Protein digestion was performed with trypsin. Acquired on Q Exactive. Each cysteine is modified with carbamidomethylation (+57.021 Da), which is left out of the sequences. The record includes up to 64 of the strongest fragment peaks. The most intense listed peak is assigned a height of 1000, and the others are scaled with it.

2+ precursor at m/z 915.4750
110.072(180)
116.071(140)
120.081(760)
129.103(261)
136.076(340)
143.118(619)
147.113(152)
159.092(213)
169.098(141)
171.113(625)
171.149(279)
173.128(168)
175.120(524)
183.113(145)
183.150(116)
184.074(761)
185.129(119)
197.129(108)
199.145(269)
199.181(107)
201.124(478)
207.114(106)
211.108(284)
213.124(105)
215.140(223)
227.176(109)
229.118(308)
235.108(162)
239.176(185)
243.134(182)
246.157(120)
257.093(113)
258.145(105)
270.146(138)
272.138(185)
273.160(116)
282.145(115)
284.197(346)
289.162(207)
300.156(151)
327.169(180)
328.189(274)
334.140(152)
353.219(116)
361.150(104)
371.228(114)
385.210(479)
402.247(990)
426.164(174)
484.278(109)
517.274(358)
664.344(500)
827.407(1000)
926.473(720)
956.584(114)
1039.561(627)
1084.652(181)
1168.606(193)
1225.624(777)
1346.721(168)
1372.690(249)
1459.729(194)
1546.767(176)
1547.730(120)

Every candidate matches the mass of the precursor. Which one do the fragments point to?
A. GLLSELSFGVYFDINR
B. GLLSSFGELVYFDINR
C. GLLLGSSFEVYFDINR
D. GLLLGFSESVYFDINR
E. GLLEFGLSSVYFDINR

(B)
Ion matches (b and y): 12 for A, 16 for B, 10 for C, 10 for D and 10 for E.

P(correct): 0.99
Annotation:
mz,ion
120.081,imm. F
136.076,imm. Y
143.118,a2
171.113,b2
173.128,internal LS-CO
175.120,y1
183.113,internal LS-H2O
199.181,internal LL-CO
201.124,internal LS
207.114,internal SF-CO
215.140,internal EL-CO
227.176,internal LL
229.118,internal DI
235.108,internal SF
243.134,internal EL
272.138,y2-NH3
282.145,internal GEL-H2O
284.197,b3
289.162,y2
300.156,internal GEL
334.140,internal FGE
353.219,b4-H2O
371.228,b4
402.247,y3
426.164,internal YFD
517.274,y4
664.344,y5
827.407,y6
926.473,y7
1039.561,y8
1168.606,y9
1225.624,y10
1372.690,y11
1459.729,y12
1546.767,y13